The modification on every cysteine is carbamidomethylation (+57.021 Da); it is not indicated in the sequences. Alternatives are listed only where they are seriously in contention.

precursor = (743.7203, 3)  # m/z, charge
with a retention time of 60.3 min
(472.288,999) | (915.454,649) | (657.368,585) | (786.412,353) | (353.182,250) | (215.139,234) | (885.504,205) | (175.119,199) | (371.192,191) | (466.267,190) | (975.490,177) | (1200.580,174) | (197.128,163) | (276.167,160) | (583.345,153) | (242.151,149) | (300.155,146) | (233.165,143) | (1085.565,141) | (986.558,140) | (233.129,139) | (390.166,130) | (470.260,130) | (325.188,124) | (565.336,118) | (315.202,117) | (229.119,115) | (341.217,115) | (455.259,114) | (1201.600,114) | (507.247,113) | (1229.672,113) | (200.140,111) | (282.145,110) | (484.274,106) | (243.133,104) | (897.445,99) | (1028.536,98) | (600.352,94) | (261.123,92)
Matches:
1) EIGAIVLGEFN[+0.9840]GIEEGQPVTR (confident)
Chemical formula: C98H157N25O34
Mass error: +3.0 ppm
Share of listed intensity explained: 77%
Backbone bonds with an ion: 15 of 20
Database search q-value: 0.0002
Protein's organism: Streptomyces peucetius
Precursor neutral mass: 2228.139 Da
Stretches of unproven order: E1-I2, L7-F10, P18-V19
Explained peaks:
175.12	y1 +R
276.17	y2 +T
472.29	y4 +PV
600.35	y5 +Q
657.37	y6 +G
786.41	y7 +E
915.45	y8 +E
1028.54	y9 +I
1085.57	y10 +G
1200.58	y11 +N[+0.9840]
243.13	b2 +EI
300.16	b3 +G
371.19	b4 +A
484.27	b5 +I
583.35	b6 +V
1201.60	b12
455.26	y4-NH3
897.45	y8-H2O
282.15	b3-H2O
353.18	b4-H2O
466.27	b5-H2O
565.34	b6-H2O
215.14	a2
197.13	int PV
242.15	int IGA
325.19	int QPV
341.22	int GAIV

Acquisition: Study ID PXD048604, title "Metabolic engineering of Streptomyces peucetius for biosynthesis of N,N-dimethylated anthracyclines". Species sampled: Streptomyces peucetius subsp. caesius. Protease for the digest: trypsin. Mass spectrometer Q Exactive HF, fragmentation HCD.